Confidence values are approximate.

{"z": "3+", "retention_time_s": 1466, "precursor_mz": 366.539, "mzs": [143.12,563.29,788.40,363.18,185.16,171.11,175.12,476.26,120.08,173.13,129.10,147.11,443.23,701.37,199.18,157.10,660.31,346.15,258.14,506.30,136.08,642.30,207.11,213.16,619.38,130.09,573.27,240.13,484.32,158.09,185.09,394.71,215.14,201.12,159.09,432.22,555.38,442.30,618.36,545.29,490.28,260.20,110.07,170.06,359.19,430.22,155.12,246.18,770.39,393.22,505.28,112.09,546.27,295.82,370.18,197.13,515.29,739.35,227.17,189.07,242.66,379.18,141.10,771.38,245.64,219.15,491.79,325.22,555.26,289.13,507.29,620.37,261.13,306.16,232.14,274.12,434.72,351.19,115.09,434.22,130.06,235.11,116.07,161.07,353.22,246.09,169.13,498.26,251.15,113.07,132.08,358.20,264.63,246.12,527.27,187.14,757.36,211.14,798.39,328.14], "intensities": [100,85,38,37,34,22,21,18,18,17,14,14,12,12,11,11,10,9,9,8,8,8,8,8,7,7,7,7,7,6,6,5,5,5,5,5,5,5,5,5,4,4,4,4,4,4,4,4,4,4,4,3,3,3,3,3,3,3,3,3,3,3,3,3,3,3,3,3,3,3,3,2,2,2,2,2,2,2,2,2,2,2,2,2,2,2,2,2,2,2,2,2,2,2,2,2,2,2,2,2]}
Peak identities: immonium R-NH3 = 112.09, y1-H2O = 129.10, y1-NH3 = 130.09, y1 = 147.11, immonium W = 159.09, a2 = 185.16, b2 = 213.16, y7 3+ = 295.82, y5 2+ = 351.19, y3 = 359.19, y6 2+ = 394.71, int SWR = 430.22, y7-H2O 2+ = 434.22, y7-H2O 2+ iso1 = 434.72, y7 2+ = 443.23, y4-NH3 = 498.26, y4 = 515.29, int PSWR = 527.27, int WRPD = 555.26, y5 = 701.37, int PSWRPD = 739.35, y6-H2O = 770.39, y6 = 788.40
Best candidate: VLPSWRPDK 0.90
PTMs: none | Chemical formula: C51H80N14O13 | Matched intensity: 24% | Measured neutral mass: 1096.595 Da

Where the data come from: Sample conditions: organism: human gut metagenome; material: feces (ex vivo cultured gut microbiota). Peptides were produced with trypsin as the protease. Setup: Orbitrap Exploris 480, HCD.